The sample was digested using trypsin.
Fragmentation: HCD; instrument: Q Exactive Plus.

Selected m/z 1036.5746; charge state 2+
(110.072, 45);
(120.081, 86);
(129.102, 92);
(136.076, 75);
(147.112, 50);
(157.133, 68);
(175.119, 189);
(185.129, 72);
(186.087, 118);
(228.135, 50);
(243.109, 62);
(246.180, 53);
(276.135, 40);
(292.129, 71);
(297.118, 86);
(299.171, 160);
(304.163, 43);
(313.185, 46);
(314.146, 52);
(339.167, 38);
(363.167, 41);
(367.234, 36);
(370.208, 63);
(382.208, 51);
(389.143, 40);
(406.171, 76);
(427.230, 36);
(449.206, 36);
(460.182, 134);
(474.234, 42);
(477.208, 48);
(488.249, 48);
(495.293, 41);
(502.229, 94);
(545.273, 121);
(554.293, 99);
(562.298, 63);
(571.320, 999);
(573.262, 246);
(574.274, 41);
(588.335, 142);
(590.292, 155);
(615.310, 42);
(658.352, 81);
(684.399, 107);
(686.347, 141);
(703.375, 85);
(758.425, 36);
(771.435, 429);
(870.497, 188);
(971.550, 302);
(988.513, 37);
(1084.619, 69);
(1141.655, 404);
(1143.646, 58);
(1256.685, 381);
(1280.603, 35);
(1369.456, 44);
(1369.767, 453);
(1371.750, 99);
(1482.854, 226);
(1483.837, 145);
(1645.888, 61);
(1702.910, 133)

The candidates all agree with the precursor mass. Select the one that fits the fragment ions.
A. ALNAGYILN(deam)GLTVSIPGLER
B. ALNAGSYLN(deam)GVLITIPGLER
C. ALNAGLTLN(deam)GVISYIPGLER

Choice A (ALNAGYILN(deam)GLTVSIPGLER). Tally of matched b and y ions: 18 for A, 10 for B and 10 for C.

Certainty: confident, 99%
What each peak is: 136.08 immonium Y | 157.13 a2 | 175.12 y1 | 185.13 b2 | 186.09 internal-NA | 228.14 internal-LN | 243.11 internal-NAG | 292.13 internal-AGY | 299.17 b3 | 304.16 y2 | 370.21 b4 | 406.17 internal-NAGY | 427.23 b5 | 554.29 y5-NH3 | 562.30 a6 | 571.32 y5 | 573.26 b6-NH3 | 590.29 b6 | 684.40 y6 | 686.35 b7-NH3 | 703.38 b7 | 771.44 y7 | 870.50 y8 | 971.55 y9 | 988.51 b10 | 1141.66 y11 | 1256.69 y12 | 1369.77 y13 | 1482.85 y14